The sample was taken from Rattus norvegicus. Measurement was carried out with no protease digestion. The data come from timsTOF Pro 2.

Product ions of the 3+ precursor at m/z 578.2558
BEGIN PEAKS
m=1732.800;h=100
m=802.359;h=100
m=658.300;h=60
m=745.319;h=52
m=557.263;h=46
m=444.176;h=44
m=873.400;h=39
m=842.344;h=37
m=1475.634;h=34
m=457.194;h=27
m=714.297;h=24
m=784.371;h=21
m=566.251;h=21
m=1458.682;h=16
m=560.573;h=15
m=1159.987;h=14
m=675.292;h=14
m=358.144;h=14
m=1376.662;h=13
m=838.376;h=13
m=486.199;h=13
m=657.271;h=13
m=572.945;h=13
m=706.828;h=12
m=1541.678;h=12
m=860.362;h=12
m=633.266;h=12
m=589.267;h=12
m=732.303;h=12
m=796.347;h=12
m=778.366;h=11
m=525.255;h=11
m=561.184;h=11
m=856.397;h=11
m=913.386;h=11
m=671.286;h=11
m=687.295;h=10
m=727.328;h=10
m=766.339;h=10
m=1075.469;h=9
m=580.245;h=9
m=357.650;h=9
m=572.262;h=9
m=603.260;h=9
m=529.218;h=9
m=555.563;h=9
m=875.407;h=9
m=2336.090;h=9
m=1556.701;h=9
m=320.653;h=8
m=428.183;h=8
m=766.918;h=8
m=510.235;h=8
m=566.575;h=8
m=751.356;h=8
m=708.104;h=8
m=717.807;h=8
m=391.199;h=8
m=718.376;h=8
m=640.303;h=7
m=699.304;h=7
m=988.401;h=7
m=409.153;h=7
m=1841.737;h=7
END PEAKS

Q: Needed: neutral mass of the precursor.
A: With 1.00728 as the proton mass, (m/z − 1.00728) × 3 = 1731.746 Da.

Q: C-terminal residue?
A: Histidine [H].

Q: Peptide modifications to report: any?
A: Yes, the following: oxidation on M5.

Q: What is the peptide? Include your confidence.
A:
  EQNRM[+15.9949]GQAGSTISNSH, 99%

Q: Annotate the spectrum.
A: 320.653: y_6-H2O++; 357.650: b_6-H2O++; 358.144: b_6-NH3++; 428.183: y_9-H2O++; 444.176: y_4; 457.194: b_8-H2O++; 486.199: b_9-NH3++; 510.235: b_4-H2O; 529.218: b_10-H2O++; 557.263: y_5; 572.262: parent-H2O+++; 580.245: b_11-NH3++; 603.260: y_12++; 640.303: y_6-H2O; 657.271: b_5-H2O; 658.300: y_6; 675.292: b_5; 714.297: b_6-H2O; 727.328: y_7-H2O; 732.303: b_6; 745.319: y_7; 784.371: y_8-H2O; 802.359: y_8; 842.344: b_7-H2O; 856.397: y_9-NH3; 860.362: b_7; 873.400: y_9; 913.386: b_8-H2O; 988.401: b_9; 1075.469: b_10; 1376.662: b_13; 1458.682: y_14-NH3; 1475.634: y_14

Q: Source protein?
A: Gap junction alpha-1 protein (Gja1, P08050), residues 316 to 331.

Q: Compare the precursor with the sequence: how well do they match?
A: Calc. m/z 578.2604, error -8.0 ppm.

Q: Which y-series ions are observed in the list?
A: y4, y5, y6, y7, y8, y9, y12 and y14.

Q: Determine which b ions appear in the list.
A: b5, b6, b7, b9, b10 and b13.